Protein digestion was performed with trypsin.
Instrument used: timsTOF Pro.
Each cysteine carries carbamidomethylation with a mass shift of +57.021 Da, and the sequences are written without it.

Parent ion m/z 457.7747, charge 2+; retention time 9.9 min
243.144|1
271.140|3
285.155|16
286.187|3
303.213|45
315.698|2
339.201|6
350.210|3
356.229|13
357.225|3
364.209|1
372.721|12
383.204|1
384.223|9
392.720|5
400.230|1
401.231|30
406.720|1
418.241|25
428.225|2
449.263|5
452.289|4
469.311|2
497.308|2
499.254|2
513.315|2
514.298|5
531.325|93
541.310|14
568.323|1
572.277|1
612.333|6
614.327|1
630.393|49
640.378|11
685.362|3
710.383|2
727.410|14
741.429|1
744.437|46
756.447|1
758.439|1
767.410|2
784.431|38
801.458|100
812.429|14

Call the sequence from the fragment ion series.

Charge 2+ and m/z 457.7747 put the neutral mass of the precursor at 913.535 Da.

y-ion ladder, read starting at the C-terminus, from H2O plus a proton (19.018):
y2 303.213: +284.195 = a gap (could be K + R, in either order)
y3 418.241: +115.028 = D
y4 531.325: +113.084 = L/I
y5 630.393: +99.068 = V
y6 744.437: +114.044 = N
y7 801.458: +57.021 = G
Step from the final y ion to the whole peptide (MH+): 113.08 = L/I

b ladder from the N-terminus, baseline proton = 1.007:
b ion 285.155: +284.148 = a gap (could be Q + R, in either order)
b ion 384.223: +99.068 = V
b ion 497.308: +113.085 = L/I
b ion 612.333: +115.025 = D
MH+ minus water minus the last b ion: 284.20 = a gap (could be K + R, in either order)

The steps fix LGNVLD[284.195], where a mass stands for residues that they leave open. Leu and Ile weigh the same, so both are written L.

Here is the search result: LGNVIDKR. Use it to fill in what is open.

The gap of 284.195 is KR, calculated 284.196.
Its calculated mass is 913.535 Da, and the precursor gives 913.535.

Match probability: 99%
Interpreted peaks:
271.140 → internal GNV
285.155 → b3
286.187 → y2-NH3
303.213 → y2
315.698 → y5^2
356.229 → a4
364.209 → y6-NH3^2
372.721 → y6^2
384.223 → b4
392.720 → y7-NH3^2
400.230 → y3-H2O
401.231 → y7^2
418.241 → y3
449.263 → parent-NH3^2
469.311 → a5
497.308 → b5
513.315 → y4-H2O
514.298 → y4-NH3
531.325 → y4
612.333 → b6
630.393 → y5
727.410 → y6-NH3
744.437 → y6
784.431 → y7-NH3
801.458 → y7